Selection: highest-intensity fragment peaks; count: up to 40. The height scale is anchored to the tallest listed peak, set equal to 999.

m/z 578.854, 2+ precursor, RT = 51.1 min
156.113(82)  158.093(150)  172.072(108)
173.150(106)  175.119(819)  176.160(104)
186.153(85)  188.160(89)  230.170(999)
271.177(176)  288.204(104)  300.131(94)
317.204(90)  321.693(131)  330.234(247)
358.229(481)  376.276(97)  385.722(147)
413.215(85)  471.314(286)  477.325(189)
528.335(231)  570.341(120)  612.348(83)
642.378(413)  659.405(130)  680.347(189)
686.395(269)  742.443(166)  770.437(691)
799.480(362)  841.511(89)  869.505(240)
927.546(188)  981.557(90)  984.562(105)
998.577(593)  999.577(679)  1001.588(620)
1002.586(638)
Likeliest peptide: (tmt)-QLGNQVIR
Conf.: 0.99
Modified residues: a TMT 6/10/11-plex tag on the N-terminus
Monoisotopic mass: 1155.6927 Da
Bonds covered: 7 of 7
From protein: Dynamin (shi, P27619)
Order not shown by the fragments: none
Interpreted peaks:
156.113(82)[unknown]  158.093(150)[y1-NH3]  172.072(108)[internal GN]
173.150(106)[unknown]  175.119(819)[y1]  176.160(104)[unknown]
186.153(85)[unknown]  188.160(89)[unknown]  230.170(999)[whole tag]
271.177(176)[y2-NH3]  288.204(104)[y2]  300.131(94)[internal GNQ]
317.204(90)[unknown]  321.693(131)[unknown]  330.234(247)[a1]
358.229(481)[b1]  376.276(97)[unknown]  385.722(147)[unknown]
413.215(85)[internal LGNQ]  471.314(286)[b2]  477.325(189)[unknown]
528.335(231)[b3]  570.341(120)[p-NH3++]  612.348(83)[y5-NH3]
642.378(413)[b4]  659.405(130)[unknown]  680.347(189)[unknown]
686.395(269)[y6]  742.443(166)[a5]  770.437(691)[b5]
799.480(362)[y7]  841.511(89)[a6]  869.505(240)[b6]
927.546(188)[unknown]  981.557(90)[unknown]  984.562(105)[unknown]
998.577(593)[unknown]  999.577(679)[unknown]  1001.588(620)[unknown]
1002.586(638)[unknown]

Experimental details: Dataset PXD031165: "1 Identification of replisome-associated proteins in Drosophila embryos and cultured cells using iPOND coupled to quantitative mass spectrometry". Material from Drosophila melanogaster was analysed. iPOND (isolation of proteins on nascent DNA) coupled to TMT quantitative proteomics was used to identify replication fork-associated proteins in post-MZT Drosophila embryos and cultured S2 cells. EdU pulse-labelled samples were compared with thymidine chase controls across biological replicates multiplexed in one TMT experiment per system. Sample conditions: extract: iPOND streptavidin pull-down of EdU-labelled nascent chromatin; multiplexed conditions: EdU pulse and thymidine chase replicates. The enzyme used for digestion was trypsin. Ion dissociation was performed by HCD.